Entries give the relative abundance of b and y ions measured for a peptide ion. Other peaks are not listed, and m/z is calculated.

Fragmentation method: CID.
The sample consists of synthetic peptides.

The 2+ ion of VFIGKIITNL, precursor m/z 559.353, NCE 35
246.145|11 <y2>
247.144|61 <b2>
329.718|7 <b6++>
347.193|35 <y3>
360.228|16 <b3>
417.250|3 <b4>
436.284|18 <y8++>
460.277|8 <y4>
493.805|36 <b9++>
509.818|5 <y9++>
545.345|7 <b5>
573.361|4 <y5>
658.429|10 <b6>
701.456|4 <y6>
758.477|54 <y7>
771.513|55 <b7>
871.561|100 <y8>
872.560|69 <b8>
986.603|8 <b9>
1018.630|3 <y9>

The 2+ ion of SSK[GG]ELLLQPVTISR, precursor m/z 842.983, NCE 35
262.151|3 <y2>
375.235|3 <y3>
417.209|3 <b3>
476.283|10 <y4>
546.252|4 <b4>
575.351|1 <y5>
659.336|12 <b5>
672.404|100 <y6>
712.411|3 <b12++>
755.951|11 <y12++>
772.420|29 <b6>
799.467|2 <y13++>
800.462|64 <y7>
885.504|37 <b7>
913.547|48 <y8>
1013.563|50 <b8>
1026.631|27 <y9>
1139.715|14 <y10>
1209.684|8 <b10>
1268.757|8 <y11>
1310.731|3 <b11>
1423.816|6 <b12>
1510.895|2 <y12>

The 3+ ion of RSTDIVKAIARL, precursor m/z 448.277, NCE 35
173.098|2 <b3++>
230.611|1 <b4++>
272.184|2 <y5++>
336.232|33 <y6++>
336.687|15 <b6++>
359.240|43 <y3>
385.766|14 <y7++>
400.735|2 <b7++>
436.253|23 <b8++>
442.308|20 <y8++>
460.215|42 <b4>
472.324|35 <y4>
492.795|4 <b9++>
499.821|2 <y9++>
543.361|100 <y5>
550.345|8 <y10++>
573.299|46 <b5>
593.861|2 <y11++>
606.365|25 <b11++>
671.456|31 <y6>
672.367|88 <b6>
770.525|2 <y7>
800.462|5 <b7>

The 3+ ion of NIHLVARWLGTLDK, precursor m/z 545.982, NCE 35
183.100|2 <b3++>
228.134|3 <b2>
262.140|1 <y2>
365.193|6 <b3>
402.746|2 <b7++>
478.277|6 <b4>
494.782|3 <y8++>
495.785|2 <b8++>
530.301|13 <y9++>
533.293|12 <y5>
552.327|2 <b9++>
577.346|2 <b5>
579.835|17 <y10++>
580.838|4 <b10++>
631.362|5 <b11++>
636.377|36 <y11++>
646.377|2 <y6>
648.383|2 <b6>
687.904|3 <b12++>
704.907|100 <y12++>
745.417|14 <b13++>
761.449|3 <y13++>
832.456|2 <y7>

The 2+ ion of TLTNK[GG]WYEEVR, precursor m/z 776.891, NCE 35
274.187|13 <y2>
316.187|2 <b3>
403.230|14 <y3>
429.727|2 <b6++>
430.230|2 <b4>
441.211|3 <y6++>
532.273|27 <y4>
562.280|10 <y7++>
619.302|17 <y8++>
669.826|100 <y9++>
672.367|18 <b5>
695.336|46 <y5>
726.367|3 <y10++>
858.447|14 <b6>
881.415|60 <y6>
1021.510|12 <b7>
1123.553|14 <y7>
1150.553|9 <b8>
1237.596|10 <y8>
1279.595|8 <b9>
1338.644|12 <y9>
1378.664|10 <b10>

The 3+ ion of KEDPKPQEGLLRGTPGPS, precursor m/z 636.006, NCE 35
203.103|7 <y2>
258.145|2 <b2>
260.124|1 <y3>
357.177|16 <y4>
373.172|22 <b3>
458.225|2 <y5>
470.225|1 <b4>
476.740|2 <b8++>
515.246|2 <y6>
542.293|2 <y11++>
561.793|4 <b10++>
598.320|4 <b5>
606.323|2 <y12++>
618.335|10 <b11++>
654.849|13 <y13++>
671.347|3 <y7>
695.372|1 <b6>
696.386|4 <b12++>
718.896|2 <y14++>
767.423|100 <y15++>
775.420|35 <b14++>
784.431|4 <y8>
824.936|10 <y16++>
852.457|37 <b16++>
889.458|27 <y17++>
952.473|2 <b8>
954.537|3 <y10>
1083.579|2 <y11>
1308.691|3 <y13>

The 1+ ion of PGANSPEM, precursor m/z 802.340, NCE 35
226.119|3 <b3>
279.101|1 <y2>
340.162|35 <b4>
376.154|72 <y3>
427.194|100 <b5>
463.186|30 <y4>
524.246|16 <b6>
577.229|8 <y5>
648.266|9 <y6>
653.289|74 <b7>
705.287|9 <y7>

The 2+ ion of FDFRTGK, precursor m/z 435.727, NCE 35
147.113|2 <y1>
204.134|1 <y2>
263.103|17 <b2>
305.182|100 <y3>
362.674|10 <b6++>
461.283|5 <y4>
566.272|4 <b4>
608.352|40 <y5>
667.320|2 <b5>
723.378|12 <y6>
724.341|10 <b6>